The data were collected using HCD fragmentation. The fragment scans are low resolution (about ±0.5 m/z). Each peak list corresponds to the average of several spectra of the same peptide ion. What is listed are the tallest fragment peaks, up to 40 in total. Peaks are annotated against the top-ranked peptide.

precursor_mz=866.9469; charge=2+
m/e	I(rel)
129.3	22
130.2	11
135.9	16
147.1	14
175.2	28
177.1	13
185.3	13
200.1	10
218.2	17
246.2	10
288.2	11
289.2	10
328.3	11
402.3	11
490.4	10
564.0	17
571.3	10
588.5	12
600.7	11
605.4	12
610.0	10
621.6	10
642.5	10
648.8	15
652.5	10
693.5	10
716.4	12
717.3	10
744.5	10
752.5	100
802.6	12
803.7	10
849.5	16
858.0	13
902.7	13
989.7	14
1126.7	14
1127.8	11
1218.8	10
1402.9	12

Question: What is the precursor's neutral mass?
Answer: Using (m/z − 1.00728) × 2, the mass is 1731.879 Da.

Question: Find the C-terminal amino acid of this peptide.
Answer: Lysine [K].

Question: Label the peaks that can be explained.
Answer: 218.2 y2 +AK, 402.3 y4 +AI, 902.7 y9, 989.7 y10 +S, 1126.7 y11 +H, 564.0 y11 2+, 175.2 b2 +SS, 744.5 b7, 1218.8 b12, 610.0 b12 2+, 1402.9 b14 +IA, 129.3 y1-H2O, 200.1 y2-H2O, 147.1 y1 or a2, 716.4 y7 or a7, 858.0 precursor-H2O 2+, 1127.8 y11 isotope

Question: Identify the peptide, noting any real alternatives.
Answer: SSFDGIHSSVNSIAIAK
Estimated confidence: 99%
Runners-up: none